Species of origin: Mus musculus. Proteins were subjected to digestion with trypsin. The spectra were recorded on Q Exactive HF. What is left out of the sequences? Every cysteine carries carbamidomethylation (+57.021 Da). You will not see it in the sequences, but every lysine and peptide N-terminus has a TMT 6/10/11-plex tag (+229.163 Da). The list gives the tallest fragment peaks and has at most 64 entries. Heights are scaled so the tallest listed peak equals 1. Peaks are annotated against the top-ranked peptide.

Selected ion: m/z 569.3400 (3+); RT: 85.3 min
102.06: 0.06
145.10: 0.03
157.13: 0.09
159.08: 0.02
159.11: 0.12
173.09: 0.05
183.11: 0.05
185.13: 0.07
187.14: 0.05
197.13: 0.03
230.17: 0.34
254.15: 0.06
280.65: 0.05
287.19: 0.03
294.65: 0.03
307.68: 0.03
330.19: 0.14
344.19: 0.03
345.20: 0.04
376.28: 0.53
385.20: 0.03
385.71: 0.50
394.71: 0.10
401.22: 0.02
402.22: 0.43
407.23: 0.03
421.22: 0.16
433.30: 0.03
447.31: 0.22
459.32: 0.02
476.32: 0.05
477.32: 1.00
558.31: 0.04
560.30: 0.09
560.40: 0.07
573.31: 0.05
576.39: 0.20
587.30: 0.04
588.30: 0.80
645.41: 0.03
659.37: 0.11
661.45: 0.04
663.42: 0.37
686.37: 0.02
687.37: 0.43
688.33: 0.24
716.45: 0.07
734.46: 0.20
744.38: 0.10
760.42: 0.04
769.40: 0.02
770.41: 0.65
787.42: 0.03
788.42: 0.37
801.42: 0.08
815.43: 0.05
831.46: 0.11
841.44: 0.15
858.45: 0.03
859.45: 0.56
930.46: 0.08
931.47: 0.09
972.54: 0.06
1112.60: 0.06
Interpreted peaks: y1 376.28; y2 477.32; y3 576.39; y4 663.42; y5 734.46; b1 287.19; b2 402.22; b3 588.30; b4 687.37; b5 788.42; b6 859.45; b7 972.54; y2-H2O 459.32; y4-H2O 645.41; y5-H2O 716.45; b5-H2O 770.41; b6-H2O 841.44; b9-H2O 1112.60; a3 560.30; a4 659.37; a5 760.42; a6 831.46; int TA-CO 145.10; int AL-CO 157.13; int AS 159.08; int TA 173.09; int AL 185.13; whole tag 230.17
Candidates:
1) GDWVTALASVTK - very likely
Chemical formula: C72[13C]8H130N16[15N]2O22; Calculated monoisotopic mass: 1704.9816 Da; Matched intensity: 71%; Observed mass: 1704.998 Da; Order not shown by the fragments: none
Likely co-fragmented peptide: DIDDLELTLAK, 3+, precursor 568.67. Ions: y2 447.31; y3 560.40; b3 573.31; y4 661.45; b5 801.42; b6 930.46